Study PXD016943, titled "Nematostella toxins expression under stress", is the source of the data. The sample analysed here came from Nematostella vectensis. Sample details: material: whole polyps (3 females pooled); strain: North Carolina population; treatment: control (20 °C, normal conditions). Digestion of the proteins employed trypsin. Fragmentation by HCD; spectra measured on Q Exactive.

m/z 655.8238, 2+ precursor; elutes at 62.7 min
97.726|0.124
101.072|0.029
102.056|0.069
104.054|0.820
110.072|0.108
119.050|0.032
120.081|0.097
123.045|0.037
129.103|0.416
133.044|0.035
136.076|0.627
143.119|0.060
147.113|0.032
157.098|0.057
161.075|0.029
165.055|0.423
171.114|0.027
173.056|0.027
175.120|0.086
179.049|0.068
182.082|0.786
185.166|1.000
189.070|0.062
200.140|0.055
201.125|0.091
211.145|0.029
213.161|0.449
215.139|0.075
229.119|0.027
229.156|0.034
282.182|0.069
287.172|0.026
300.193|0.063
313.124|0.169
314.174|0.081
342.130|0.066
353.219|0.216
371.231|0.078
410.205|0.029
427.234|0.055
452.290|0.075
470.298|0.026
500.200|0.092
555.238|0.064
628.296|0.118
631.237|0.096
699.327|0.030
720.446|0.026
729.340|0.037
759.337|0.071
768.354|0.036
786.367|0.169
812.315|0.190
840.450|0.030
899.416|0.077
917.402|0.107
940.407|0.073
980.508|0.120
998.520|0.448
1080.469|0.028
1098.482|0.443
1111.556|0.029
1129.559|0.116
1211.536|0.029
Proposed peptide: VLSAKPEDTGMY
Match probability: 99%
Not ruled out: none
Precursor mass error: +8.1 ppm | Intensity explained: 69% | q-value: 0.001 | Neutral mass: 1309.633 Da | Specificity: one end was not made by the enzyme | Order taken from the database: V1-L2, P6-D8, T9-G10
Marked peaks: 102.056 imm(E); 104.054 imm(M); 136.076 imm(Y); 161.075 int GM-CO; 182.082 y1; 185.166 a2; 189.070 int GM; 200.140 int AK; 201.125 int LS; 213.161 b2; 282.182 b3-H2O; 287.172 int SAK; 300.193 b3; 313.124 y2; 342.130 int PED; 353.219 b4-H2O; 371.231 b4; 500.200 int PEDTG; 631.237 int PEDTGM; 812.315 y7; 840.450 b8; 940.407 y8; 980.508 b10-H2O; 998.520 b10; 1080.469 y10-H2O; 1098.482 y10; 1111.556 b11-H2O; 1129.559 b11